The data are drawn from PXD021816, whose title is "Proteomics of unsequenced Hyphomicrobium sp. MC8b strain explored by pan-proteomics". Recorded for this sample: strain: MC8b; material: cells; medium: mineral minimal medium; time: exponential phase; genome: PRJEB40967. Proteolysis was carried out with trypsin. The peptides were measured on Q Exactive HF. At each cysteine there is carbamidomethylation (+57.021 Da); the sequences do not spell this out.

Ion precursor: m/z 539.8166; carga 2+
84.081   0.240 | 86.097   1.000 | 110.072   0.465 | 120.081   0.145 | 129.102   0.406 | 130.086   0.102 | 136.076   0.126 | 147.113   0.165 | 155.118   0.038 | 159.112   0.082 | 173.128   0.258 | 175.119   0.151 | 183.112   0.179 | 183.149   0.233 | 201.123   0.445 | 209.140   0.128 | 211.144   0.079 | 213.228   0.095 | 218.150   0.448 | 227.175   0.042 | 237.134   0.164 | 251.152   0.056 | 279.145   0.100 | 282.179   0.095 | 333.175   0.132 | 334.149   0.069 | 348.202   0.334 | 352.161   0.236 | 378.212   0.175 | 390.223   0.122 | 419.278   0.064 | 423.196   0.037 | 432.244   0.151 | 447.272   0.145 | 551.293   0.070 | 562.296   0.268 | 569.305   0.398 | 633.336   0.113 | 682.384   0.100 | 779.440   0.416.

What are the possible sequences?
LSVPIHVDAK - very strong

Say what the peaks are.
147.113: y1
218.150: y2
333.175: y3
432.244: y4
569.305: y5
682.384: y6
779.440: y7
390.223: y7 2+
201.123: b2
129.102: y1-H2O
130.086: y1-NH3
551.293: y5-H2O
183.112: b2-H2O
282.179: b3-H2O
173.128: a2
183.149: internal PI-CO
209.140: internal HV-CO
211.144: internal PI
237.134: internal HV
251.152: internal IH
348.202: internal PIH
352.161: internal HVD
423.196: internal HVDA
447.272: internal VPIH
562.296: internal PIHVD
633.336: internal PIHVDA
84.081: K-NH3 immonium
86.097: L/I immonium
110.072: H immonium

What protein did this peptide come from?
DNA polymerase I (polA, A0A1I7NPU7, Hyphomicrobium facile), residues 976 to 985 (shared; other genes: 1).

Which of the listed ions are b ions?
b2.

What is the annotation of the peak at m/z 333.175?
The peak at m/z 333.175 belongs to y3, i.e. the last 3 residues (DAK), charge 1+.

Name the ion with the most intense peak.
At m/z 86.097: L/I immonium, corresponding to the immonium ion of leucine or isoleucine.